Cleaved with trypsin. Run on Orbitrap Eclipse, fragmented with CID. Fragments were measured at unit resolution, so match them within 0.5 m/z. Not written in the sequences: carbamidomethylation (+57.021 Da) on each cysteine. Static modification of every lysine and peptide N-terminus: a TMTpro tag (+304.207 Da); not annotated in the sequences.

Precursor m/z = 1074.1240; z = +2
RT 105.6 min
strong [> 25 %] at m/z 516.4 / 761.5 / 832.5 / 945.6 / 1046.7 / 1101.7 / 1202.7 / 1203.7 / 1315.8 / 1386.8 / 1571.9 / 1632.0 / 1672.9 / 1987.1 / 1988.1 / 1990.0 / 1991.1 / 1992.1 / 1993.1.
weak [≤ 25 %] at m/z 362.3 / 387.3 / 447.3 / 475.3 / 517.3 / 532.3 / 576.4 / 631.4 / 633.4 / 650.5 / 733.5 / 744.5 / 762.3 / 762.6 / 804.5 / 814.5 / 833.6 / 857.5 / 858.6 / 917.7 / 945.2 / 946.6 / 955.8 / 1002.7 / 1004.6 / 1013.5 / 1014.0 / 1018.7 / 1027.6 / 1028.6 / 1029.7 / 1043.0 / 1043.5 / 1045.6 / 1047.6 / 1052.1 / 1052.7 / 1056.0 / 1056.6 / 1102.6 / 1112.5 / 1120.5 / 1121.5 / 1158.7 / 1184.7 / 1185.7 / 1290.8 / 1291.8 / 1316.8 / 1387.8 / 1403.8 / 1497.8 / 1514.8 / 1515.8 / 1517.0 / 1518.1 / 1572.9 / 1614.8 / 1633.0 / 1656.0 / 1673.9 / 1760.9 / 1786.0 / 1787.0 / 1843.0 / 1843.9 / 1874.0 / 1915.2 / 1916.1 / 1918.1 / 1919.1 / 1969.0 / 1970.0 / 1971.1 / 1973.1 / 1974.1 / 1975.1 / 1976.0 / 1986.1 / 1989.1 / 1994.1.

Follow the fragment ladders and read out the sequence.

Precursor: m/z 1074.1240; charge: 2+; neutral mass: 2146.233 Da.

y series, C-terminal end first, starting from the mass of water plus a proton (19.018):
y? 387.3: +368.3 = a gap (residues unknown)
y? 516.4: +129.1 = E
y? 631.4: +115.0 = D
y? 857.5: +226.1 = a gap, perhaps E + P, or L/I + L/I
y? 1004.6: +147.1 = F
y? 1101.7: +97.1 = P
y? 1202.7: +101.0 = T
y? 1315.8: +113.1 = L/I
y? 1386.8: +71.0 = A
y? 1514.8: +128.0 = Q
y? 1571.9: +57.1 = G
y? 1672.9: +101.0 = T
y? 1786.0: +113.1 = L/I
Last y ion to MH+: 361.2 = G with the terminal +304.21

The b series is read from the N-terminus and starts from a proton (1.007):
b1 362.3: +361.3 = G with the terminal +304.21
b2 475.3: +113.0 = L/I
b3 576.4: +101.1 = T
b4 633.4: +57.0 = G
b5 761.5: +128.1 = Q
b6 832.5: +71.0 = A
b7 945.6: +113.1 = L/I
b8 1046.7: +101.1 = T
b10 1290.8: +244.1 = a gap, perhaps D + E, or F + P, or L/I + M, or M(+15.99) + P
b11 1403.8: +113.0 = L/I
b12 1517.0: +113.2 = L/I
b13 1632.0: +115.0 = D
b14 1760.9: +128.9 = E
b15 1874.0: +113.1 = L/I
b16 1973.1: +99.1 = V
From the last b ion up to MH+ less water: 156.1 = R

With a calculated mass of 2146.232 Da, GITGQAITPFLLDELVR is the matched peptide. These steps cannot tell L from I.

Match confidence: very high
Annotation: 362.3 b1; 387.3 y3; 447.3 a2; 475.3 b2; 516.4 y4; 517.3 y4+i; 576.4 b3; 631.4 y5; 633.4 b4; 733.5 a5; 744.5 y6 or b5-17; 761.5 b5; 804.5 a6; 814.5 b6-18; 832.5 b6; 833.6 b6+i; 857.5 y7; 858.6 y7+i; 917.7 a7; 945.6 b7; 946.6 b7+i; 1004.6 y8; 1018.7 a8; 1028.6 b8-18; 1046.7 b8; 1047.6 b8+i; 1101.7 y9; 1102.6 y9+i; 1184.7 y10-18; 1202.7 y10; 1203.7 y10+i; 1290.8 b10; 1291.8 b10+i; 1315.8 y11; 1316.8 y11+i; 1386.8 y12; 1387.8 y12+i; 1403.8 b11; 1497.8 y13-17; 1514.8 y13; 1515.8 y13+i; 1517.0 b12; 1518.1 b12+i; 1571.9 y14; 1572.9 y14+i; 1632.0 b13; 1633.0 b13+i; 1656.0 y15-17; 1672.9 y15; 1673.9 y15+i; 1760.9 b14; 1786.0 y16; 1787.0 y16+i; 1874.0 b15; 1973.1 b16; 1974.1 b16+i